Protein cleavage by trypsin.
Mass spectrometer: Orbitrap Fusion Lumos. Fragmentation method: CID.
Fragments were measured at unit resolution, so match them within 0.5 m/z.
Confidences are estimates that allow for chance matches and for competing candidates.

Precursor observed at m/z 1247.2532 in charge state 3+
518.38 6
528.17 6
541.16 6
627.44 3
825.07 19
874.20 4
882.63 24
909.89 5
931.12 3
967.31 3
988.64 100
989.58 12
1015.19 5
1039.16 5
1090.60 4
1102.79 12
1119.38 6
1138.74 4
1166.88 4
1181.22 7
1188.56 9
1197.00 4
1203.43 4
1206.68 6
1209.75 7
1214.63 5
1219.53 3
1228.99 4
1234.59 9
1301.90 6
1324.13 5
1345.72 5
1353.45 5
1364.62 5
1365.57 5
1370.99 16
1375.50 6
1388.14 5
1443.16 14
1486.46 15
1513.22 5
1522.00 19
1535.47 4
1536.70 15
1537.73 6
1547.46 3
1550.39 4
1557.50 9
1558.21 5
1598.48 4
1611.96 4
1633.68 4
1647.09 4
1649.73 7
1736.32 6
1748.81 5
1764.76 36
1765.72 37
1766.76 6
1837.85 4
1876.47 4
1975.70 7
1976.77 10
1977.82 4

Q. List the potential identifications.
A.
  (+42.01)-AGVEEVAASGSHLNGDLDPDDREEGAASTAEEAAK(+229.16) - 99%

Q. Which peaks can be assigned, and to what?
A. y(11) 1234.59; y(17)++ 988.64; y(19)++ +LD 1102.79; y(21)++ +GD 1188.56; y(24)++ +HLN 1370.99; y(26)++ +GS 1443.16; y(27)++ +S 1486.46; y(28)++ +A 1522.00; y(29)++ +A 1557.50; b(5) 528.17; b(14) 1364.62; b(16) +GD 1536.70; b(17) +L 1649.73; b(18) +D 1764.76; b(20) +PD 1976.77; b(33)++ 1647.09; y(12)-H2O 1345.72; b(12)-H2O 1119.38; y(15)++ or b(18)++ 882.63; b(14) iso1 1365.57; b(16) iso1 1537.73; b(18) iso1 1765.72; b(20) iso1 1977.82

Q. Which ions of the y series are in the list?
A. y11, y17, y19, y21, y24, y26, y27, y28 and y29.

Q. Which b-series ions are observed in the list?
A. b5, b14, b16, b17, b18, b20 and b33.